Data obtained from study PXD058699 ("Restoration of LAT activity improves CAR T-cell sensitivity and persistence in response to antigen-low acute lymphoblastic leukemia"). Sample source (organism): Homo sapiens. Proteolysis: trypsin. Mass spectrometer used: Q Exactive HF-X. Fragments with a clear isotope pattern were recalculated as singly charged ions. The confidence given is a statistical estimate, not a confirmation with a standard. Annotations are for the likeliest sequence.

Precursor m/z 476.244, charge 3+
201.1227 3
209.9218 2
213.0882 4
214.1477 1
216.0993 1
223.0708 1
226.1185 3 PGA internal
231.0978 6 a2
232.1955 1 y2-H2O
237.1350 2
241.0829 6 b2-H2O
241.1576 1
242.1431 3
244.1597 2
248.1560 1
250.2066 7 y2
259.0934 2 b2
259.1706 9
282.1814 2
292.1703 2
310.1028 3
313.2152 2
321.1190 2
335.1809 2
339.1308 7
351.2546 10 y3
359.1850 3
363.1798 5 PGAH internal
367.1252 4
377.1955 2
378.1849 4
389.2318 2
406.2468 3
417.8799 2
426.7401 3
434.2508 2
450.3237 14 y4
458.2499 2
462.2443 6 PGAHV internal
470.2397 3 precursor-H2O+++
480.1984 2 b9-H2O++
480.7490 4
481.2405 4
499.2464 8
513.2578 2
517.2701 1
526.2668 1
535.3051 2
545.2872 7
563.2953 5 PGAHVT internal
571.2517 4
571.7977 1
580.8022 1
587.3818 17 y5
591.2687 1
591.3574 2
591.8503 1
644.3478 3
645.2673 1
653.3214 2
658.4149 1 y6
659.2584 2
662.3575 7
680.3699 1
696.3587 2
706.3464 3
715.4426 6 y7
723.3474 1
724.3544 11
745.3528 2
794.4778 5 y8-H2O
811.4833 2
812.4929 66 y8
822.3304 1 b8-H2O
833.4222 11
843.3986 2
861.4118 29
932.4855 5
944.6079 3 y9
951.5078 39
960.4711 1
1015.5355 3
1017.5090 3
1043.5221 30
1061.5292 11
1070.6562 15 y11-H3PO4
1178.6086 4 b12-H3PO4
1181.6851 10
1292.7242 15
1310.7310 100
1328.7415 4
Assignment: EES(ph)GK(+4)PGAHVTVK(+4) - 0.99
Chemical formula: C57H88[2H]8N17O23P
Intensity explained: 31%
Bonds covered: 9 of 12
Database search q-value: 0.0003
Protein match: Heterogeneous nuclear ribonucleoproteins A2/B1 (HNRNPA2B1, P22626)
Organism: Homo sapiens
Precursor neutral mass: 1425.710 Da
Residues whose order the peaks leave open: S3-G4, V12-K13